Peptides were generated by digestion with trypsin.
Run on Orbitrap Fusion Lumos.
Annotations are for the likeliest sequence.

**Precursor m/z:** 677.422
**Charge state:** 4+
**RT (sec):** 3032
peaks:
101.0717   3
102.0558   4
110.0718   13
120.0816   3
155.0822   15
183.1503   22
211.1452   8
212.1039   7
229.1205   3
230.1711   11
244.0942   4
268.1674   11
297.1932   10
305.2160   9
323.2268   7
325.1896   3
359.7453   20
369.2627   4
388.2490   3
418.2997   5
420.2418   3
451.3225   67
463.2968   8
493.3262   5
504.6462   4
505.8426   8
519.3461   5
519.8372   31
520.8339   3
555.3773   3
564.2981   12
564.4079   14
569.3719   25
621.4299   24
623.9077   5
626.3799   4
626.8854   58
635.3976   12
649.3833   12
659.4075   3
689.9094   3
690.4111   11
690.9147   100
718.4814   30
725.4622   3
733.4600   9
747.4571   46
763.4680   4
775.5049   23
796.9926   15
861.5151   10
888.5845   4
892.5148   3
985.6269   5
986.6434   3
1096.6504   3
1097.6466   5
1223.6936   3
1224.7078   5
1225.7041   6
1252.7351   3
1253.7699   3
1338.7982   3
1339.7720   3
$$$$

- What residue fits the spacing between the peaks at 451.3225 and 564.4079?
  That is a gap of 113.0854, so it matches leucine or isoleucine (L/I) (residue mass 113.0841).

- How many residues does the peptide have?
  17 residues in total.

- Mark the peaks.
  451.3225 -> y1, 564.4079 -> y2, 621.4299 -> y3, 718.4814 -> y4, 359.7453 -> y4(2+), 775.5049 -> y5, 888.5845 -> y6, 493.3262 -> y7(2+), 369.2627 -> b1(2+), 463.2968 -> b3(2+), 519.8372 -> b4(2+), 569.3719 -> b5(2+), 626.8854 -> b6(2+), 690.9147 -> b7(2+), 747.4571 -> b8(2+), 796.9926 -> b9(2+), 861.5151 -> b10(2+), 1097.6466 -> y8-NH3, 155.0822 -> internal GP, 183.1503 -> internal PL-CO, 211.1452 -> internal PL, 212.1039 -> internal GPG, 229.1205 -> internal VE, 244.0942 -> internal DQ, 268.1674 -> internal PLG, 325.1896 -> internal LGPG, 101.0717 -> immonium Q, 102.0558 -> immonium E, 305.2160 -> cleaved tag

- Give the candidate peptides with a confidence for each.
  (tmtpro)-K(tmtpro)MGLVDQLVEPLGPGIK(tmtpro) - 99%

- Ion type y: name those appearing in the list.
  y1, y2, y3, y4, y5, y6 and y7.

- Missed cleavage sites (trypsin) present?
  Total missed: 1 (after K1).

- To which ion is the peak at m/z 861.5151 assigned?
  m/z 861.5151 is labelled b10(2+), which refers to the first 10 residues (KMGLVDQLVE), charge 2+.